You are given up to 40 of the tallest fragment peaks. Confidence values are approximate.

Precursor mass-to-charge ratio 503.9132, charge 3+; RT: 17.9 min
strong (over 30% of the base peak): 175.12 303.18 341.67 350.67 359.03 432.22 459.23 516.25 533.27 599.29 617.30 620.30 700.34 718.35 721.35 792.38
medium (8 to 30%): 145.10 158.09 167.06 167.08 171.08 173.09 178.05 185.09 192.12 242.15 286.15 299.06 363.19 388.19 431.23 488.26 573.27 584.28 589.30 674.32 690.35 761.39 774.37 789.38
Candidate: RSGSAGTTATSTEAGR
Probability: 99%
Lower-ranked matches: none in contention
PTMs: none | Chemical formula: C57H100N22O26 | Theoretical neutral mass: 1508.7179 Da | Bond coverage: 11 of 15 | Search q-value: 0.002 | From protein: Small ribosomal subunit protein uS3 (rpsC, A0QSD7) | Residues: 236-251 | Protein's organism: Mycolicibacterium smegmatis | Measured neutral mass: 1508.718 Da | Order not fixed by the main ion series: R1-S4, A14-G15
Fragment annotation: 175.12 [y1]; 303.18 [y3]; 432.22 [y4]; 533.27 [y5]; 620.30 [y6]; 721.35 [y7]; 792.38 [y8]; 388.19 [b4]; 459.23 [b5]; 516.25 [b6]; 617.30 [b7]; 718.35 [b8]; 789.38 [b9]; 158.09 [y1-NH3]; 286.15 [y3-NH3]; 774.37 [y8-H2O]; 599.29 [b7-H2O]; 700.34 [b8-H2O]; 350.67 [b8-H2O(2+)]; 431.23 [a5]; 488.26 [a6]; 589.30 [a7]; 690.35 [a8]; 761.39 [a9]; 145.10 [TA-CO internal]; 173.09 [TA internal]

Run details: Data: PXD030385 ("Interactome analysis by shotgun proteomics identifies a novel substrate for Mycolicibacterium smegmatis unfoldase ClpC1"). Species of origin: Mycolicibacterium smegmatis MC2 155. Conditions of this sample: strain: MC2155; treatment: anti-FLAG co-immunoprecipitation. Enzyme used for proteolysis: trypsin. Instrument | Q Exactive.